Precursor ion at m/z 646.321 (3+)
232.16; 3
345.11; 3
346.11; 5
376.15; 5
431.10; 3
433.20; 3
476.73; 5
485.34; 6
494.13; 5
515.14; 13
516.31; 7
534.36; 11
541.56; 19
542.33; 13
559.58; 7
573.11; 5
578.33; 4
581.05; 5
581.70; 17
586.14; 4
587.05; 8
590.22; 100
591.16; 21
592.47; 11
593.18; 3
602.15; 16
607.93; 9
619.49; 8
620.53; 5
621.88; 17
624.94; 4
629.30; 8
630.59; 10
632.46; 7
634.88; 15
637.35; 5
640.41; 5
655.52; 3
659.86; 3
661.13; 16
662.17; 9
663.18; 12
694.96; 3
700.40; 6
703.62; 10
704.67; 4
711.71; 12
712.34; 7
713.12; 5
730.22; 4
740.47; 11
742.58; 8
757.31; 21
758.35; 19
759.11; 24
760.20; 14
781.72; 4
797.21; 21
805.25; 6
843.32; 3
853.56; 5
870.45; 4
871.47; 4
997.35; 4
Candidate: (+229.16)-SNT(+79.97)M(+15.99)PPNLGNAGLLGR
Assignment confidence: 55%
Next best: (+229.16)-S(+79.97)NTM(+15.99)PPNLGNAGLLGR - 45%
Protein match: SH3KBP1-binding protein 1 (SHKBP1, Q8TBC3) | Position in protein: 161-176 | Species: Homo sapiens | Neutral mass: 1935.941 Da
Peaks accounted for under the best match:
590.22  y12(2+)
759.11  b4
757.31  y8
797.21  b13(2+)
541.56  y11(2+) or b8-H3PO4(2+)
661.13  b4-H3PO4
760.20  b4 13C
515.14  y5
663.18  y13(2+) or b11-H3PO4(2+)
711.71  b11(2+)
740.47  b12(2+)
619.49  b9(2+)
700.40  y7
870.45  y9
586.14  y6
345.11  y3
232.16  y2
431.10  b2

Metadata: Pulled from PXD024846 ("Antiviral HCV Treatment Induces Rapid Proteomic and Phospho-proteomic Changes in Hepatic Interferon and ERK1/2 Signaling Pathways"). Species of origin: Homo sapiens. Sample conditions: material: liver biopsy; clinical group: chronic hepatitis C virus infection; treatment: before and after direct-acting antiviral therapy mixed in TMT plex. Instrument = Orbitrap Fusion. Expect fragment mass errors of up to 0.5 m/z.